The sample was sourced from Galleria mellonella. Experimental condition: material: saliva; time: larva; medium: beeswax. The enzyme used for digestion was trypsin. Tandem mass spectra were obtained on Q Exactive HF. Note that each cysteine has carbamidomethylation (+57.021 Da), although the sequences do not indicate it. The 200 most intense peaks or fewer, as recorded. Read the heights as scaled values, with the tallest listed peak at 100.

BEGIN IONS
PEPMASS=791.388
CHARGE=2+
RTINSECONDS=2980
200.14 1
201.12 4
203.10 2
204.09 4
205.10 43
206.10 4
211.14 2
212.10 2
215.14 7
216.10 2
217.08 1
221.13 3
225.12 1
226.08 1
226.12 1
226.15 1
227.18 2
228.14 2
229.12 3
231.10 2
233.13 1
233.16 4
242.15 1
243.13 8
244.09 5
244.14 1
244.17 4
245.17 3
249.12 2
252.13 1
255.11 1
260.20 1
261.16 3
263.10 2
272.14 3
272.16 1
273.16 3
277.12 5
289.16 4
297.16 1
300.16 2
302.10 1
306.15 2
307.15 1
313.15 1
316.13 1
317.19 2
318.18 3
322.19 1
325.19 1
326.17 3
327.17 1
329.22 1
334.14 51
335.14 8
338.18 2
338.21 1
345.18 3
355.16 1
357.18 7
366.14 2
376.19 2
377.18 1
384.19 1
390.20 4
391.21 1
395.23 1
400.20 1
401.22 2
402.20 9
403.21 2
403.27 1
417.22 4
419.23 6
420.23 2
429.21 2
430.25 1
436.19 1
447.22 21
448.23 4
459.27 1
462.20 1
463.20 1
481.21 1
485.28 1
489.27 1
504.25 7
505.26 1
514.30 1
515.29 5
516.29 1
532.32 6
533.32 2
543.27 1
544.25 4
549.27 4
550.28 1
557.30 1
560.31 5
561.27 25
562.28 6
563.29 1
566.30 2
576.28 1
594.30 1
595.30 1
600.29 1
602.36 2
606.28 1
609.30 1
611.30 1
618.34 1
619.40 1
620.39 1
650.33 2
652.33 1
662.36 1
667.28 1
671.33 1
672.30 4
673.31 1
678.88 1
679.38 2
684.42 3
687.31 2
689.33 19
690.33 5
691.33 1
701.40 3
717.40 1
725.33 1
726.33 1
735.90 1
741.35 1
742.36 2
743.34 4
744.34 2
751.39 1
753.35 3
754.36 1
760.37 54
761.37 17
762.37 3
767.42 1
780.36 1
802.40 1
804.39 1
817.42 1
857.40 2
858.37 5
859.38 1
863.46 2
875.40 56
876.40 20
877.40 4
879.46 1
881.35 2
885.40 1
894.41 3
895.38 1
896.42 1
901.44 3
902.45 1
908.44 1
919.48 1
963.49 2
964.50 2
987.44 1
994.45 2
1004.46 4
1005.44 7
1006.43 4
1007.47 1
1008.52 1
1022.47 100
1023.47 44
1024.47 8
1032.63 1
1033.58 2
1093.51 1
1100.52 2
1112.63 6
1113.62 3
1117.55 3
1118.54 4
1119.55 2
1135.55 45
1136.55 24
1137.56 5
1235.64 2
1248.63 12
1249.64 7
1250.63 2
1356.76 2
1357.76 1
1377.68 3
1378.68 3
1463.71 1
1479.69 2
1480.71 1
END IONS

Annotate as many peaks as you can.
y2 289.16, y3 417.22, y4 504.25, y5 561.27, y6 689.33, y7 760.37, y8 875.40, y9 1022.47, y10 1135.55, y11 1248.63, y12 1377.68, b2 205.10, b3 334.14, b4 447.22, b5 560.31, y2-NH3 272.14, y3-NH3 400.20, y5-H2O 543.27, y5-NH3 544.25, y6-H2O 671.33, y6-NH3 672.30, y7-H2O 742.36, y7-NH3 743.34, y8-H2O 857.40, y8-NH3 858.37, y9-NH3 1005.44, y10-H2O 1117.55, b3-H2O 316.13, b4-H2O 429.21, b7-H2O 804.39, a3 306.15, a4 419.23, a5 532.32, int(EL-CO) 215.14, int(SQ) 216.10, int(EL-H2O) 225.12, int(LL) 227.18, int(LF-CO) 233.16, int(EL) 243.13, int(FE-CO) 249.12, int(LF) 261.16, int(FD) 263.10, int(FE) 277.12, int(LFD) 376.19, int(FEL) 390.20, int(FDAQ) 462.20, b2 isotope 206.10, b3 isotope 335.14, int(FEL) isotope 391.21, a4 isotope 420.23, b4 isotope 448.23, y4 isotope 505.26, a5 isotope 533.32, y5 isotope 562.28, y5 2nd isotope 563.29, y6-NH3 isotope 673.31, y6 isotope 690.33, y6 2nd isotope 691.33, y7-NH3 isotope 744.34, y7 isotope 761.37, y7 2nd isotope 762.37, y8-NH3 isotope 859.38, y8 isotope 876.40, y8 2nd isotope 877.40, y9 isotope 1023.47, y9 2nd isotope 1024.47, y10 isotope 1136.55, y10 2nd isotope 1137.56, y11 isotope 1249.64, y11 2nd isotope 1250.63, y12 isotope 1378.68

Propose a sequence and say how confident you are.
{"GFELLFDAQGSQNR": "99%"}

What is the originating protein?
Apolipophorin isoform X1 (LOC113521068, A0A6J1X726), residues 1014 to 1027.